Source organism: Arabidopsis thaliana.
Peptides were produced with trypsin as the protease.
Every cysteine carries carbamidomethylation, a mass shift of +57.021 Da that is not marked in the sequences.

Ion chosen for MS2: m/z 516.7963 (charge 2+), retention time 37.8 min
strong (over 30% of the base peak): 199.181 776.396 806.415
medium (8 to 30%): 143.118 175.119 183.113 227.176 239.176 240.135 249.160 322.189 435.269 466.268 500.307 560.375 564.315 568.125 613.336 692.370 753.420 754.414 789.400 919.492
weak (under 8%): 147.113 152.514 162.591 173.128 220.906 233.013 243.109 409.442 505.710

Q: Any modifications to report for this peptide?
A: No.

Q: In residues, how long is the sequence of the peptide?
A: 8 amino acid residues.

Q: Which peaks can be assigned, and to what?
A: {"y1 +R": 175.119, "y2 +F": 322.189, "y3 +I": 435.269, "y4 +E": 564.315, "y5 +Q": 692.370, "y6 +N": 806.415, "y7 +L": 919.492, "b2 +LL": 227.176, "y6-NH3": 789.400, "a2": 199.181, "int(NQ)": 243.109}

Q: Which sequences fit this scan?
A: LLNQEIFR, firm